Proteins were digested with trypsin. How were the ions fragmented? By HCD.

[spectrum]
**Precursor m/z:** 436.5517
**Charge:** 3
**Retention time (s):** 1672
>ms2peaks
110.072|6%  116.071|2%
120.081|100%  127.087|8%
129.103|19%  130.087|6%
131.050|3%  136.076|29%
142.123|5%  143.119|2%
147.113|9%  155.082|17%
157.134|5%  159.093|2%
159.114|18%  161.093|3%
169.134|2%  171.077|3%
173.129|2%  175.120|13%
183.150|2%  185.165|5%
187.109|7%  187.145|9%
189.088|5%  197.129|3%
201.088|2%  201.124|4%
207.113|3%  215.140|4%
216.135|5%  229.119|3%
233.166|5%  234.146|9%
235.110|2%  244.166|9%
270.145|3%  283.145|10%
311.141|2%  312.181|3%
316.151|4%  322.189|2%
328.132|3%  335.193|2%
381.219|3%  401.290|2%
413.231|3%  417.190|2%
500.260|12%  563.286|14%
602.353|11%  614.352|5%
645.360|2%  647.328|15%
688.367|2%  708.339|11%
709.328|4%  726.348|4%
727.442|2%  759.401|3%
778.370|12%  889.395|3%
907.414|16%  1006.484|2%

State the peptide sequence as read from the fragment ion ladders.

The precursor at m/z 436.5517 with charge 3+ has a neutral mass of 1306.633 Da.

From a start of water plus a proton (19.018), the y ions read from the C-terminal end:
y1 175.120: +156.102 = R
y2 312.181: +137.061 = H
y3 413.231: +101.050 = T
y4 500.260: +87.029 = S
y5 647.328: +147.068 = F
y6 778.370: +131.042 = M
y7 907.414: +129.044 = E
y8 1006.484: +99.070 = V
From the last y ion to the whole peptide (MH+): 301.16 = an open gap

From these steps alone: [301.16]VEMFSTHR.

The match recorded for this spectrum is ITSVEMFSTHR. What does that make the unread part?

301.16 = ITS (calculated 301.164)
Its calculated mass is 1306.634 Da, and the precursor gives 1306.633.

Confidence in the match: 99%
Peak annotations: {"immonium H": 110.072, "immonium F": 120.081, "int SV-CO": 159.114, "int TS-CO": 161.093, "int TS-H2O": 171.077, "y1": 175.120, "int SV": 187.109, "a2": 187.145, "int TS": 189.088, "b2-H2O": 197.129, "int VE-CO": 201.124, "int FS-CO": 207.113, "b2": 215.140, "int VE": 229.119, "int FS": 235.110, "y2": 312.181, "int SVE": 316.151, "y3": 413.231, "y4": 500.260, "y5": 647.328, "y6": 778.370, "y7-H2O": 889.395, "y7": 907.414, "y8": 1006.484}